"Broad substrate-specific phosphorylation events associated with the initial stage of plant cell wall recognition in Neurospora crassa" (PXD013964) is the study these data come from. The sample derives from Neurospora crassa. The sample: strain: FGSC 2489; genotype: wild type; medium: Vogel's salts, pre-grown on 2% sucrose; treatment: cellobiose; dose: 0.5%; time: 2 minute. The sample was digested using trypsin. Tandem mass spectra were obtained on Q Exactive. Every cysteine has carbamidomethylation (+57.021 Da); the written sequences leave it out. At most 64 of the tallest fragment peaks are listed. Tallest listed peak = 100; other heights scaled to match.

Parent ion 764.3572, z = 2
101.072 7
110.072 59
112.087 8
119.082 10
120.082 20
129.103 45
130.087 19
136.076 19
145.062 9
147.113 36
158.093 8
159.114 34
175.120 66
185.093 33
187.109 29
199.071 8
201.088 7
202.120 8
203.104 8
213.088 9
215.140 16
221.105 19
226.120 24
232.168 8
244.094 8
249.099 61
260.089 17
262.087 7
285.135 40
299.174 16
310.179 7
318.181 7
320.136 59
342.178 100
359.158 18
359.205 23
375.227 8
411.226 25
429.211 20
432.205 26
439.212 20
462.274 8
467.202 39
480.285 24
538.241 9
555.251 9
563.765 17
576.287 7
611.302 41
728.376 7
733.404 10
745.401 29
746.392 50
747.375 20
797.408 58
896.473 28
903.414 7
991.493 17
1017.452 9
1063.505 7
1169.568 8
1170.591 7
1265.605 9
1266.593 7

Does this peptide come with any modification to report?
No, none to report.

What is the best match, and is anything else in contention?
  VSGDGSEVSVAETYK (prob. 0.90)

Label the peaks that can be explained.
m/z 797.408: y7
m/z 129.103: y1-H2O
m/z 611.302: y5
m/z 147.113: y1
m/z 159.114: a2
m/z 187.109: b2
m/z 896.473: y8
m/z 411.226: y3
m/z 226.120: b3-H2O
m/z 136.076: Imm-Y
m/z 130.087: y1-NH3
m/z 359.158: b4
m/z 260.089: int. SGD
m/z 1169.568: y11
m/z 576.287: y11-H2O²⁺
m/z 310.179: y2
m/z 1266.593: y12-H2O

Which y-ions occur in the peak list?
y1, y2, y3, y5, y7, y8 and y11.

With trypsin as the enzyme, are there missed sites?
Missed cleavages: none.

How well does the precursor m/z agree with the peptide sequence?
-6.7 ppm, based on a calculated m/z of 764.3623.

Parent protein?
Elongator complex protein 2 (NCU04176, Q1K7E9), residues 848 to 862.